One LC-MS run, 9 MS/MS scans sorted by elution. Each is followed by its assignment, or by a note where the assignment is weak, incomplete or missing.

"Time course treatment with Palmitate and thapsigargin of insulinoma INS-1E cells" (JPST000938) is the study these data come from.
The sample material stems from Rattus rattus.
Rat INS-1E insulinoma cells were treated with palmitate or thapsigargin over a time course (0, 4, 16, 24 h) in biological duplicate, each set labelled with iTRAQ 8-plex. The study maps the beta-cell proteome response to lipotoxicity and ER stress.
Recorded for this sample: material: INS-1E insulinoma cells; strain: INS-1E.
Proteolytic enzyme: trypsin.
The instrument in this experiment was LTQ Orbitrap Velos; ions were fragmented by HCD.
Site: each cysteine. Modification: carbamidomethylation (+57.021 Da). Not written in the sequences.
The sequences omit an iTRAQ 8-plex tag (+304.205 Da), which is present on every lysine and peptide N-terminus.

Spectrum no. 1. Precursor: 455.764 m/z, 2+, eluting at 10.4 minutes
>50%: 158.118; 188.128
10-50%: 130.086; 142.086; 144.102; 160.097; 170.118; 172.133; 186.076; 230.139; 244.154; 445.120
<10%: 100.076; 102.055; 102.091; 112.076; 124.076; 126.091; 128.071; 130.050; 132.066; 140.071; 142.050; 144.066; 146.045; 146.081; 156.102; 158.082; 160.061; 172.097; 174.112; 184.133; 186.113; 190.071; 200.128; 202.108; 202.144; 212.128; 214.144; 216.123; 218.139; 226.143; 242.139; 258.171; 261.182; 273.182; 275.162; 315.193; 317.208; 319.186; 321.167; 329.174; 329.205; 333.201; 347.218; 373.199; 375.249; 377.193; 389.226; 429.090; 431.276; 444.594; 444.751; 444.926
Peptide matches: none found
Measured neutral mass: 909.513 Da

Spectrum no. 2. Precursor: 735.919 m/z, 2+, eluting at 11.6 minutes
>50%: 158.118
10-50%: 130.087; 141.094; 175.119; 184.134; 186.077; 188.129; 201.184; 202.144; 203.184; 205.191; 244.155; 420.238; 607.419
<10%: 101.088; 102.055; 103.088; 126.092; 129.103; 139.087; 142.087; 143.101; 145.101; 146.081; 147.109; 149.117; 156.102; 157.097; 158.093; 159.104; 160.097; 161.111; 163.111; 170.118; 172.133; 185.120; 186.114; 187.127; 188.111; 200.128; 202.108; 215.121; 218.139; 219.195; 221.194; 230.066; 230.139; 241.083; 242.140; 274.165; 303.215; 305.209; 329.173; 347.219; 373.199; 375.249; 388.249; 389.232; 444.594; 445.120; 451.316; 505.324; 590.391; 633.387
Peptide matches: no confident match
Measured neutral mass: 1469.823 Da

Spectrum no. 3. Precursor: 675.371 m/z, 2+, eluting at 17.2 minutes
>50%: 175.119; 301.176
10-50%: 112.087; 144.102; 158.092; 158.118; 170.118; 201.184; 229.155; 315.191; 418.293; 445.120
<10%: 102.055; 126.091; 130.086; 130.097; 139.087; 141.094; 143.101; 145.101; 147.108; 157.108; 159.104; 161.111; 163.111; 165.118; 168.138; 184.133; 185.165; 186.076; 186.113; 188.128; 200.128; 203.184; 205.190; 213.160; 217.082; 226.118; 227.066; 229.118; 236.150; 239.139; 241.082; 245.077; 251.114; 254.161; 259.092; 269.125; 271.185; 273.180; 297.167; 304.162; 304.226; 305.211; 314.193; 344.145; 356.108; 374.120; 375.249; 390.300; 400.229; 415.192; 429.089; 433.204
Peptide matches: unassigned
Measured neutral mass: 1348.727 Da

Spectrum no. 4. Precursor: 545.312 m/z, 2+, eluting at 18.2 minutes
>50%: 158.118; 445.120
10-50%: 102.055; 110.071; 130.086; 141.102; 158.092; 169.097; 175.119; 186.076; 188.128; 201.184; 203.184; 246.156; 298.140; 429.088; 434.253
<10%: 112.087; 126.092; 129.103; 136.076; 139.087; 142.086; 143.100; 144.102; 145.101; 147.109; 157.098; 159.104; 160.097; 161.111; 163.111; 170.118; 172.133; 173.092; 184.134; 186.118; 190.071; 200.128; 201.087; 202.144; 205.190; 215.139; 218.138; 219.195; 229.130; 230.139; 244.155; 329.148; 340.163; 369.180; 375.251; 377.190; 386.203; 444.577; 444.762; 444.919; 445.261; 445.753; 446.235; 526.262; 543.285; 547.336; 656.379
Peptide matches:
- ELPAEAR, probability 90%
Formula: C40[13C]7H80N13[15N]O15; Monoisotopic mass: 1088.6133 Da; Matched intensity: 27%; Bond coverage: 5 of 6; Measured neutral mass: 1088.609 Da
Marked peaks: 175.119 = y1, 246.156 = y2, 158.092 = y1-NH3, 434.253 = b1, 298.140 = internal PAE, 102.055 = Imm-E, 229.130 = y2-NH3, 112.087 = Imm-R-NH3, 543.285 = y5, 547.336 = b2, 369.180 = internal PAEA, 526.262 = y5-NH3, 446.235 = y4, 656.379 = y6

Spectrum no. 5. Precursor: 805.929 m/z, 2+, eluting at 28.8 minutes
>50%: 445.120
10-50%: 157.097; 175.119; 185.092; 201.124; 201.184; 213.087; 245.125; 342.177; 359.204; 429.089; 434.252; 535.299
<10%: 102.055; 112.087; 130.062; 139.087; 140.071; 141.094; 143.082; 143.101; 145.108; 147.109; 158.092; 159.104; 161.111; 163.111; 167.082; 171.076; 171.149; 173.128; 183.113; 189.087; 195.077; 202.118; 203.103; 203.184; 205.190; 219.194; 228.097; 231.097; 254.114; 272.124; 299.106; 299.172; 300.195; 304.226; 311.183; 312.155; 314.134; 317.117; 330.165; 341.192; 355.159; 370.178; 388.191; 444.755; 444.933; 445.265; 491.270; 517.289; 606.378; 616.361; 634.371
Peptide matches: unknown
Measured neutral mass: 1609.843 Da

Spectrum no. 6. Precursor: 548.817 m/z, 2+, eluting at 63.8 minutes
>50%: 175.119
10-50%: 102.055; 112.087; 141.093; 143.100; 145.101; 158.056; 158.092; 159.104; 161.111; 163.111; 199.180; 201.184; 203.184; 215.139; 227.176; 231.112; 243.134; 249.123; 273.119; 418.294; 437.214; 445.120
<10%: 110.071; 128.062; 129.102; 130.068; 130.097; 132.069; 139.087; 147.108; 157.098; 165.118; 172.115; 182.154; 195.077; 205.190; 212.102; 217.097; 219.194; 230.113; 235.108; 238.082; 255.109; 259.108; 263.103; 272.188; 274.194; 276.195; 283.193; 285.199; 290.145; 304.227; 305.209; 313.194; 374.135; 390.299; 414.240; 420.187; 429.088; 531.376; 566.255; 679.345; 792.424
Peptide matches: no peptide assigned
Measured neutral mass: 1095.619 Da

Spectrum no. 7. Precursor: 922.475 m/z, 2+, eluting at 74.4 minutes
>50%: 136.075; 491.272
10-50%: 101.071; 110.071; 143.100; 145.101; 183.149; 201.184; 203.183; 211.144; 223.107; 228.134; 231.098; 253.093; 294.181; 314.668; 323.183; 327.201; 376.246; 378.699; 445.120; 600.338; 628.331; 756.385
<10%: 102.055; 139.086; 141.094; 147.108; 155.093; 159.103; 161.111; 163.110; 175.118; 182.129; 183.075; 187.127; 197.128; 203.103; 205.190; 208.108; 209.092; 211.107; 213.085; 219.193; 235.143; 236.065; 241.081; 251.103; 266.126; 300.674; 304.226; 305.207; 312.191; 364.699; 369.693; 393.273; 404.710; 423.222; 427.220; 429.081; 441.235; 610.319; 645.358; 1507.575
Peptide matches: unidentified
Measured neutral mass: 1842.935 Da

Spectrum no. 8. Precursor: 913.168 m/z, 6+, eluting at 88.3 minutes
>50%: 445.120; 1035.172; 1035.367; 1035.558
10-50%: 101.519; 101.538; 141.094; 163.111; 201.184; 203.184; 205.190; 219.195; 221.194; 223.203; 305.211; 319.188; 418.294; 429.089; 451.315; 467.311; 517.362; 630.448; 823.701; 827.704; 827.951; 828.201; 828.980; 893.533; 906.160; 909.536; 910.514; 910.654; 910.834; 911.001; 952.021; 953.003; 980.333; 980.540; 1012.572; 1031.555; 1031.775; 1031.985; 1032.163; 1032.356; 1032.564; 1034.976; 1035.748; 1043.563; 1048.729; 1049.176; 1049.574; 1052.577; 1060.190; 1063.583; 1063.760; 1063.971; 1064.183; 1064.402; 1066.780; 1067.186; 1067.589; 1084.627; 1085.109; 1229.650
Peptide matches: unknown
Measured neutral mass: 5472.964 Da

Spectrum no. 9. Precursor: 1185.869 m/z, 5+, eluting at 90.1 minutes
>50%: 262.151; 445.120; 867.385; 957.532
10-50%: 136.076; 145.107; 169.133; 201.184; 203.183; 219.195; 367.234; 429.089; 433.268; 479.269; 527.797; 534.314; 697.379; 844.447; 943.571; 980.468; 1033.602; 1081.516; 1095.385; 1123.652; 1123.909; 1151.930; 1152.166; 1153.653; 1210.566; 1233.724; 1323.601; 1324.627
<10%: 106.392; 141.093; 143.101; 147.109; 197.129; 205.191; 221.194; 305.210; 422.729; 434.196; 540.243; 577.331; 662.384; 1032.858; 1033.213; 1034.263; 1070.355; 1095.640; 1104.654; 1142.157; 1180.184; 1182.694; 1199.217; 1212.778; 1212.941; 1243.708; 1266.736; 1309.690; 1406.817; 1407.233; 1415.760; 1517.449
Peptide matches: none found
Measured neutral mass: 5924.309 Da